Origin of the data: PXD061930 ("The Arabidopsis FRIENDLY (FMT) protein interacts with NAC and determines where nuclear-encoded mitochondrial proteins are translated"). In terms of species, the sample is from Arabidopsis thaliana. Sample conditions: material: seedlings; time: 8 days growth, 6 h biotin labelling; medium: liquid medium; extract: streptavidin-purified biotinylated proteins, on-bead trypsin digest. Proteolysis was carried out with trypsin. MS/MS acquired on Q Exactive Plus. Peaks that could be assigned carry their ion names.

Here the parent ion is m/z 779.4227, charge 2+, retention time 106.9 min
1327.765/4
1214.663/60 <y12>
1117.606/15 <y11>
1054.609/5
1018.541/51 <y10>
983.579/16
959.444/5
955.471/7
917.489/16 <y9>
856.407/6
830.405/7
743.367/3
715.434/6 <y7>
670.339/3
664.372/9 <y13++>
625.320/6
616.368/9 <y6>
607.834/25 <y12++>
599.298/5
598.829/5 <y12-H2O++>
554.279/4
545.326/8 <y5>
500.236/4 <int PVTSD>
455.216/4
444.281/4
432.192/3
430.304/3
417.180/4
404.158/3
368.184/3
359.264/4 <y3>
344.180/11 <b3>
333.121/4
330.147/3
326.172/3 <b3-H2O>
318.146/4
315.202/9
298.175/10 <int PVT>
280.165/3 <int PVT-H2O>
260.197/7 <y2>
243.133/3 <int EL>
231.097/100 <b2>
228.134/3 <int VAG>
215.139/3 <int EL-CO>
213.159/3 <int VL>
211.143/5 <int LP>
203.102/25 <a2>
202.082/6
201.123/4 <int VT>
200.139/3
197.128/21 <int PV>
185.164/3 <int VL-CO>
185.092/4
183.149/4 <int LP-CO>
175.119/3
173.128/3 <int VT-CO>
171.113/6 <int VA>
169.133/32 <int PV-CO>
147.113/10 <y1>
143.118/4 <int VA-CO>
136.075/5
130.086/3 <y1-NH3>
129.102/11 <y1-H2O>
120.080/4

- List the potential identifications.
  TELPVTSDVAGEVLK (near certain)